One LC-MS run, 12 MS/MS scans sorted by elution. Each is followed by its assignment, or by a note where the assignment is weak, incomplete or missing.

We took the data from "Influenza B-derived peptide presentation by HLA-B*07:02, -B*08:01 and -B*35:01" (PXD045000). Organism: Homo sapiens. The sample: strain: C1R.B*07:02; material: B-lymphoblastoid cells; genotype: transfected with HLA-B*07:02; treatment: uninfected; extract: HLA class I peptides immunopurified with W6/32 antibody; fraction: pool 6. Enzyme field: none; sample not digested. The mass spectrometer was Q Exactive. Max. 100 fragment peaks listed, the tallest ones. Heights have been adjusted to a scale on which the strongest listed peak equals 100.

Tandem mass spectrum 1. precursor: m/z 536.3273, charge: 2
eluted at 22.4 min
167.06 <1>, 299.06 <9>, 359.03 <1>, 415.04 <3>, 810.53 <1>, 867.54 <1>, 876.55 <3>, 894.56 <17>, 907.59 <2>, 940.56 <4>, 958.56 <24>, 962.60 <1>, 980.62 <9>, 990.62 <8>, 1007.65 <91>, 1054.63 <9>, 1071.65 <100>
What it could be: {"M(ox)PAAKRLRL": "tentative, 60%"}
Fragment assignments: b8+ 940.56; y7-NH3+ 810.53; y8-NH3+ 907.59; b8-CH4SO+ 876.55; precursor+ 1071.65

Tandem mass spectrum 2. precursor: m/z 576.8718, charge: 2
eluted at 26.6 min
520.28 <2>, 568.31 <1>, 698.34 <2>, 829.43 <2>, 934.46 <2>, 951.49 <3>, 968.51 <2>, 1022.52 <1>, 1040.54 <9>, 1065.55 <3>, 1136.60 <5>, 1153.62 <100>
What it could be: {"LPKKPSKLEL": "tentative, 60%"}
Fragment assignments: no ion series assigned

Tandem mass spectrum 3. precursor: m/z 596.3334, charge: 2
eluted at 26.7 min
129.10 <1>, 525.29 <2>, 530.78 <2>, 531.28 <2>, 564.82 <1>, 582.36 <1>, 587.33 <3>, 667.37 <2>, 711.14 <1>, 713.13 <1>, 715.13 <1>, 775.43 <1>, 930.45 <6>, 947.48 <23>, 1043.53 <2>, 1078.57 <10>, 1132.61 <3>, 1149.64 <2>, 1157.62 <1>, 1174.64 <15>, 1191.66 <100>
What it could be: {"RPRDLHGDLL": "fairly confident, 90%"}
Theoretical neutral mass: 1190.6520 Da; Protein: Probable ribonuclease ZC3H12D (ZC3H12D, A2A288); Location: 418-427; Protein's organism: Homo sapiens
Fragment assignments: y6+ 667.37; b4+ 525.29; b6+ 775.43; b8+ 947.48; b9++ 530.78; b8-NH3+ 930.45; b9-NH3+ 1043.53; precursor-H2O++ 587.33; precursor+ 1191.66; b9++ 13C 531.28

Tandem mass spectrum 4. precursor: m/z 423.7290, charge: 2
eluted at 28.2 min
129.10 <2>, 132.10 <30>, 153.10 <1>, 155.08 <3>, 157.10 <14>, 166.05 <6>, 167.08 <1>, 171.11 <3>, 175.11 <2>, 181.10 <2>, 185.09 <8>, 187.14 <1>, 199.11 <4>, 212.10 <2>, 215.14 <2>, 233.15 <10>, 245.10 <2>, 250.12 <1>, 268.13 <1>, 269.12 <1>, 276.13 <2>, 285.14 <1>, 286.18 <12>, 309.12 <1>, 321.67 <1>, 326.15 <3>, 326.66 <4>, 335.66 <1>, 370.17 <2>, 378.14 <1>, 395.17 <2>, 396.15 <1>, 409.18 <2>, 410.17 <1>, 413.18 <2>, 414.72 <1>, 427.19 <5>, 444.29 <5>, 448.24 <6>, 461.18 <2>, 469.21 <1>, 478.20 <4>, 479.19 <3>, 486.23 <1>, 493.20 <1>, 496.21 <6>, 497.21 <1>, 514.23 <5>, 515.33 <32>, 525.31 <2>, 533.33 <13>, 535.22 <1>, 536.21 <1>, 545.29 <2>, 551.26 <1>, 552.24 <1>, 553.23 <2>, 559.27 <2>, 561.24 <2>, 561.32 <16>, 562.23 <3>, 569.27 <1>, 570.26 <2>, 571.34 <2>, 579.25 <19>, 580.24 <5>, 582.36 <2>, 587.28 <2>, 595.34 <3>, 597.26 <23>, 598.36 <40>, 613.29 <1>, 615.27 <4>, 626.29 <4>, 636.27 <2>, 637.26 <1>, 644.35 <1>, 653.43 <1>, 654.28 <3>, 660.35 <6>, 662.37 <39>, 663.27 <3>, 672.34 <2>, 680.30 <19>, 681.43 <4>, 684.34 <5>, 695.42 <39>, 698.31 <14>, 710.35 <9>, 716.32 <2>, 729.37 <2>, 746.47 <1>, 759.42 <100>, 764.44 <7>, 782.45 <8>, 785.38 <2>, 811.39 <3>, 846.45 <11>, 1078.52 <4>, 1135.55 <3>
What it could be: {"SPM(ox)ARLGV": "confident, 99%"}
Theoretical neutral mass: 845.4429 Da; Protein: Myb/SANT-like DNA-binding domain-containing protein 7 (MSANTD7, A0A1W2PQ72); Location: 213-220; Protein's organism: Homo sapiens
Fragment assignments: y2+ 175.11; y4+ 444.29; y5+ 515.33; y6+ 662.37; y7+ 759.42; b2+ 185.09; b5+ 559.27; b6+ 672.34; b7+ 729.37; y6-CH4SO+ 598.36; y7-CH4SO+ 695.42; b2-H2O+ 167.08; b3-CH4SO+ 268.13; a2+ 157.10; a6+ 644.35; precursor-H2O++ 414.72; precursor+ 846.45

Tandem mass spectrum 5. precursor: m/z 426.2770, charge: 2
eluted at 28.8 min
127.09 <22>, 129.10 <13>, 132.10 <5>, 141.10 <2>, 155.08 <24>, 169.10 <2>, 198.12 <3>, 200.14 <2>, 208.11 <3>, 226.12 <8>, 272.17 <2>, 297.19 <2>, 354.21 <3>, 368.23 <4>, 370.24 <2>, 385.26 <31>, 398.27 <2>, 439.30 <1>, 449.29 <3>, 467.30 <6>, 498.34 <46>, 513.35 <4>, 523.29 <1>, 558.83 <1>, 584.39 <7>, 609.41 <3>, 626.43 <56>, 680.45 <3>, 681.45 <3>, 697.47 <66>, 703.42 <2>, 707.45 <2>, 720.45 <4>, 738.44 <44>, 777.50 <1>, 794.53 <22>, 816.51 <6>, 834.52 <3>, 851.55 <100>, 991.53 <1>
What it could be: {"GPAKLPRL": "confident, 99%"}
Theoretical neutral mass: 850.5389 Da; Protein: Cdc42 effector protein 3 (CDC42EP3, Q9UKI2); Location: 136-143; Protein's organism: Homo sapiens
Fragment assignments: y1+ 132.10; y3+ 385.26; y4+ 498.34; y5+ 626.43; y6+ 697.47; y7+ 794.53; b2+ 155.08; b3+ 226.12; b4+ 354.21; b5+ 467.30; b7+ 720.45; y3-NH3+ 368.23; y5-NH3+ 609.41; y6-NH3+ 680.45; y7-NH3+ 777.50; b3-H2O+ 208.11; b4-NH3++ 169.10; b5-H2O+ 449.29; b7-NH3+ 703.42; a2+ 127.09; a3+ 198.12; a5+ 439.30; precursor+ 851.55; internal AK 200.14; internal PAK 297.19

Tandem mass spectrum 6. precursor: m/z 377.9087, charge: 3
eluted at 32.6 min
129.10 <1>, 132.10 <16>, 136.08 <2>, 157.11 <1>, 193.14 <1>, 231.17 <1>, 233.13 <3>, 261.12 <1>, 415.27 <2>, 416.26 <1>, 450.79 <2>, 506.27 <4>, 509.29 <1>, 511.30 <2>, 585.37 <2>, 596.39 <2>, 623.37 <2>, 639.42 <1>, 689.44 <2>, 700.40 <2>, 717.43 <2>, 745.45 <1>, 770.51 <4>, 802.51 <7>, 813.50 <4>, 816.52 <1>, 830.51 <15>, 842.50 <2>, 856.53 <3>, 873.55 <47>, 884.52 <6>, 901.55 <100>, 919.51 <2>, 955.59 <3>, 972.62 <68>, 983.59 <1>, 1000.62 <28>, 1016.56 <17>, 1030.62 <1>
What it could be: {"RPHRGILAVL": "fairly confident, 90%"}
Theoretical neutral mass: 1130.7036 Da; Protein: Unconventional myosin-Ig (MYO1G, B0I1T2); Location: 459-468; Protein's organism: Homo sapiens
Fragment assignments: y1+ 132.10; y2+ 231.17; b6+ 717.43; b7+ 830.51; b8+ 901.55; b9+ 1000.62; b6-NH3+ 700.40; b7-NH3+ 813.50; b8-NH3+ 884.52; b9-NH3+ 983.59; a7+ 802.51; a8+ 873.55; a9+ 972.62

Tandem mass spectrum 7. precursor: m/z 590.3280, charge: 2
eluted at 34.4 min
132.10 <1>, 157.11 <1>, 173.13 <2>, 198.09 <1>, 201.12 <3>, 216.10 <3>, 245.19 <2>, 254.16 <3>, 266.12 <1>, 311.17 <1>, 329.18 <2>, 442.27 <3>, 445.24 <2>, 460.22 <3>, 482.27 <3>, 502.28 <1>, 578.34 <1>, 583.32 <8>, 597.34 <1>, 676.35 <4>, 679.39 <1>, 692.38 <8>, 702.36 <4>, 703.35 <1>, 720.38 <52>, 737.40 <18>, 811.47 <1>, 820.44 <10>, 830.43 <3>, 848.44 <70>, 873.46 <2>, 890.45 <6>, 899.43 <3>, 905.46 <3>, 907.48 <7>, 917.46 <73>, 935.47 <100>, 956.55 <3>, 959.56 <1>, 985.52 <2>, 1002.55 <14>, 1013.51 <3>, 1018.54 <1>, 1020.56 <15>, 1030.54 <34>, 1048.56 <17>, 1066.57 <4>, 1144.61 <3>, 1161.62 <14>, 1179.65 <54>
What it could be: {"RPDITHQSLL": "confident, 99%"}
Theoretical neutral mass: 1178.6408 Da; Protein: Ribosomal RNA small subunit methyltransferase NEP1 (EMG1, Q92979); Location: 84-93; Protein's organism: Homo sapiens
Fragment assignments: y1+ 132.10; y2+ 245.19; y5+ 597.34; y7+ 811.47; b2+ 254.16; b4+ 482.27; b5+ 583.32; b6+ 720.38; b7+ 848.44; b8+ 935.47; b9+ 1048.56; y4-H2O+ 442.27; b6-H2O+ 702.36; b6-NH3+ 703.35; b7-H2O+ 830.43; b8-H2O+ 917.46; b9-H2O+ 1030.54; a6+ 692.38; a7+ 820.44; a8+ 907.48; a9+ 1020.56; precursor+ 1179.65; internal SL-CO 173.13; internal QS-H2O 198.09; internal SL 201.12; internal QS 216.10; internal HQ 266.12; internal QSL-H2O 311.17; internal QSL 329.18

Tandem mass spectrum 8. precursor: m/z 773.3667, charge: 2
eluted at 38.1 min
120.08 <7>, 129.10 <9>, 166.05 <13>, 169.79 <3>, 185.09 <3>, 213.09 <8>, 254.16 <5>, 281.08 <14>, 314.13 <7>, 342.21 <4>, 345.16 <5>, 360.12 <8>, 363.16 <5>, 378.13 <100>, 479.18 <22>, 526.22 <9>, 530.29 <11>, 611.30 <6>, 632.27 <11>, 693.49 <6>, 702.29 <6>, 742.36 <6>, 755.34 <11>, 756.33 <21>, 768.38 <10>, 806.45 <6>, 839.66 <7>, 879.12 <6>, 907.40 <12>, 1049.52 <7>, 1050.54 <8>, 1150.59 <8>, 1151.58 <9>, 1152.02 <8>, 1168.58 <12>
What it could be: {"FSQYIKNSVTPDM(ox)": "confident, 99%"}
Theoretical neutral mass: 1544.7181 Da; Protein: Large ribosomal subunit protein uL18 (RPL5, P46777); Location: 223-235; Protein's organism: Homo sapiens
Fragment assignments: y1+ 166.05; y2+ 281.08; y3+ 378.13; y4+ 479.18; y8+ 907.40; b3+ 363.16; b4+ 526.22; b10+ 1168.58; y3-CH4SO+ 314.13; y3-H2O+ 360.12; b3-H2O+ 345.16; b9-H2O+ 1049.52; b10-H2O+ 1150.59; b10-NH3+ 1151.58; internal PD-CO 185.09; internal PD 213.09; imm. F 120.08

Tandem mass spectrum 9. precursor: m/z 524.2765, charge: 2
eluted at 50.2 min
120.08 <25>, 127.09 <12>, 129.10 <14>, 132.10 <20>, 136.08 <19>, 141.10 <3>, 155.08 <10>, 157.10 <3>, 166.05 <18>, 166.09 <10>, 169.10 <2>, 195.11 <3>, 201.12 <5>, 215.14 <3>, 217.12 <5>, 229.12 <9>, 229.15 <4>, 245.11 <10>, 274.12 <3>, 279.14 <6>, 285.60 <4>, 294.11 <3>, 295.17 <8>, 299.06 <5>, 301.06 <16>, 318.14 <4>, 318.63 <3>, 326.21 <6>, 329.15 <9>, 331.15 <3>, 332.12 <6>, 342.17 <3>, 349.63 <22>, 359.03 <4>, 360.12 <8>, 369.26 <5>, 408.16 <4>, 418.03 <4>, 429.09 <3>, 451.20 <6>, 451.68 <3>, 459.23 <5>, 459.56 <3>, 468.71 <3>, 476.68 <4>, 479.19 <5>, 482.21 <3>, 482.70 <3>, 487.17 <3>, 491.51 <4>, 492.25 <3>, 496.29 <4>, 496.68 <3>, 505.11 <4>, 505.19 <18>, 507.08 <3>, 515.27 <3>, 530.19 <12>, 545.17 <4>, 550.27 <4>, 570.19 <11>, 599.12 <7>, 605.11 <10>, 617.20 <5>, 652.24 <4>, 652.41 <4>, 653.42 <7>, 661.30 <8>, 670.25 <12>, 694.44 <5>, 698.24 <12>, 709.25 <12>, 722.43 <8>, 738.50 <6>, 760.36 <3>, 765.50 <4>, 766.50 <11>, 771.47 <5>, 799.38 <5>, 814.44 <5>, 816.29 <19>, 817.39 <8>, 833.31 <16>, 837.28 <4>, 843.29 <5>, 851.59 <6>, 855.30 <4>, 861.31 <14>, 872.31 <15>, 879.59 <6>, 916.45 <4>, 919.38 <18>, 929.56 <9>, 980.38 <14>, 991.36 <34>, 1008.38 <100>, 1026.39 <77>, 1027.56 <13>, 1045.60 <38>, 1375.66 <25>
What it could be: unassigned

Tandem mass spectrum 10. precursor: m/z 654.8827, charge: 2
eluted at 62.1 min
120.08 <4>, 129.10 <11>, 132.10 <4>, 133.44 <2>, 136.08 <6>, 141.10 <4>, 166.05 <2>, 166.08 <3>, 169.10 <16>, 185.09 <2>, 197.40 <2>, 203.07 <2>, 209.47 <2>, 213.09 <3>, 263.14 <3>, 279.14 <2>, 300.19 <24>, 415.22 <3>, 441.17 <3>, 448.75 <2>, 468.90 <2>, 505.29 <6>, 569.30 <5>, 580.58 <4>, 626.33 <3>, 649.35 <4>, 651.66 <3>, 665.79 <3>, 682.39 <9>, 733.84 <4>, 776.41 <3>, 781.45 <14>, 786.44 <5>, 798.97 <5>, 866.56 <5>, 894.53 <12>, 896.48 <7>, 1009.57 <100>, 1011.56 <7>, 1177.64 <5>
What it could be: {"IPRVTDVLDPAL": "fairly confident, 90%"}
Theoretical neutral mass: 1307.7449 Da; Protein: RecQ-mediated genome instability protein 1 (RMI1, Q9H9A7); Location: 229-240; Protein's organism: Homo sapiens
Fragment assignments: y1+ 132.10; y3+ 300.19; y4+ 415.22; b6+ 682.39; b7+ 781.45; b8+ 894.53; b9+ 1009.57; b9++ 505.29; internal PA-CO 141.10; internal PA 169.10; internal DP-CO 185.09; internal DP 213.09; internal PRVTD 569.30

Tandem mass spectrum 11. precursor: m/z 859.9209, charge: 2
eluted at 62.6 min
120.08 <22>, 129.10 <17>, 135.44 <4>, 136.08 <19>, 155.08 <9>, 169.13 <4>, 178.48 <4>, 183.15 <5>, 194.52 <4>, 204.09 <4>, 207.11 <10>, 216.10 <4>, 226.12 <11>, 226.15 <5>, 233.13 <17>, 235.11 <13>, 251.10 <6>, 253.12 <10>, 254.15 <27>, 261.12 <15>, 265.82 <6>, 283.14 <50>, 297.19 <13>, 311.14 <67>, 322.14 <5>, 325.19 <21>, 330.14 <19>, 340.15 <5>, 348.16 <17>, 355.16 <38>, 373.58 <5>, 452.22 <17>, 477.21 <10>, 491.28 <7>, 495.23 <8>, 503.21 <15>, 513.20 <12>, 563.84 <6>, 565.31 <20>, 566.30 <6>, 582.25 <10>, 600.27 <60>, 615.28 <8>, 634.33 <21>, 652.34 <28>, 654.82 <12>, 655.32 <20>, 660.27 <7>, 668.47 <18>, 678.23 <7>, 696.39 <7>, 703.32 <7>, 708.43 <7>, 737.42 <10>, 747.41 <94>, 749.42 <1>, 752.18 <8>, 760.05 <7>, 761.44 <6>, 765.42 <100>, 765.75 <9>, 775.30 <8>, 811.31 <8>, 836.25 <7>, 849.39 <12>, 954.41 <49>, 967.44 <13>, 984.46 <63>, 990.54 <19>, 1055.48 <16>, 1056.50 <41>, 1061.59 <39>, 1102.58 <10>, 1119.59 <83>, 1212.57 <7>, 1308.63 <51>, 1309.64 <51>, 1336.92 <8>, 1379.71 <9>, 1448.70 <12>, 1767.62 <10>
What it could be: {"HNSLLSLPQEPYSFS": "confident, 99%"}
Theoretical neutral mass: 1717.8312 Da; Protein: Lysosomal alpha-glucosidase (GAA, P10253); Location: 674-688; Protein's organism: Homo sapiens
Fragment assignments: y2+ 253.12; y3+ 340.15; y4+ 503.21; y5+ 600.27; y8+ 954.41; b4+ 452.22; b5+ 565.31; b6+ 652.34; b7+ 765.42; b9+ 990.54; b10+ 1119.59; b12+ 1379.71; y2-H2O+ 235.11; y3-H2O+ 322.14; y5-H2O+ 582.25; b6-H2O+ 634.33; b7-H2O+ 747.41; b13-H2O+ 1448.70; internal PQ 226.12; internal PY-CO 233.13; internal YS 251.10; internal PY 261.12; internal PYS-H2O 330.14; internal PYS 348.16; internal PQE 355.16; internal PQEPY 615.28; imm. F 120.08; imm. Y 136.08

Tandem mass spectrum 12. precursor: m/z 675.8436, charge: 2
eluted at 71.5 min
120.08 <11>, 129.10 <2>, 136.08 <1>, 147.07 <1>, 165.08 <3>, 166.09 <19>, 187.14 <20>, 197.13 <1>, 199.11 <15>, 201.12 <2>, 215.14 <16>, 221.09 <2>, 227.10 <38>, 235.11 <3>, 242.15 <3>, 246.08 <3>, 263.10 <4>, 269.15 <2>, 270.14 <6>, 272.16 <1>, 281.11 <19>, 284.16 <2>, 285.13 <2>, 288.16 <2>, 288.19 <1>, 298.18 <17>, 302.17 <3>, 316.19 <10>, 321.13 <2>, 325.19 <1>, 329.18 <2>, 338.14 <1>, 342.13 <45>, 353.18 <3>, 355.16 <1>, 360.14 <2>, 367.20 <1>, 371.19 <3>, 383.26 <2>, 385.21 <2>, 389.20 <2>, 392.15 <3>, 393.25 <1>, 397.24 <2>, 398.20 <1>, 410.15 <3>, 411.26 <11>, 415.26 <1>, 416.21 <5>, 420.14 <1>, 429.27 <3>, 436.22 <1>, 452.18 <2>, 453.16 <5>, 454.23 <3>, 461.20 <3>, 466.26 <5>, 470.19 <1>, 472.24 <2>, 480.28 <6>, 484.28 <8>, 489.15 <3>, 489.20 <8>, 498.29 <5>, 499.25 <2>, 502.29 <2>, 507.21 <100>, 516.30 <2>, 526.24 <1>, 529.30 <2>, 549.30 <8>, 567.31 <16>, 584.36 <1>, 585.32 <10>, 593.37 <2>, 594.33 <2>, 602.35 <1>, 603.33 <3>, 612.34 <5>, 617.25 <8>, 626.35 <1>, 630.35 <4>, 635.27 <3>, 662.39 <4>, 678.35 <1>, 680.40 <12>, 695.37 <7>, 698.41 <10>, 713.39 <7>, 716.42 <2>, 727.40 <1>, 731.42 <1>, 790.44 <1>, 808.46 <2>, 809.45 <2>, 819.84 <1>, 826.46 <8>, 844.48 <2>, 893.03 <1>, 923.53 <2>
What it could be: {"TLTISSLQPEDF": "confident, 99%"}
Theoretical neutral mass: 1349.6715 Da
Fragment assignments: y1+ 166.09; y2+ 281.11; y3+ 410.15; y4+ 507.21; y5+ 635.27; b2+ 215.14; b3+ 316.19; b4+ 429.27; b5+ 516.30; b6+ 603.33; b7+ 716.42; b8+ 844.48; y2-H2O+ 263.10; y3-H2O+ 392.15; y4-H2O+ 489.20; y5-H2O+ 617.25; b2-H2O+ 197.13; b3-H2O+ 298.18; b4-H2O+ 411.26; b5-H2O+ 498.29; b6-H2O+ 585.32; b7-H2O+ 698.41; b8-H2O+ 826.46; b9-H2O+ 923.53; a2+ 187.14; a3+ 288.19; internal PE-CO 199.11; internal IS 201.12; internal PE 227.10; internal LQ 242.15; internal ISS-H2O 270.14; internal TIS-H2O 284.16; internal ISS 288.16; internal TIS 302.17; internal SLQ 329.18; internal PED 342.13; internal QPE 355.16; internal TISS 389.20; internal LTIS 415.26; internal SSLQ 416.21; internal QPED 470.19; imm. F 120.08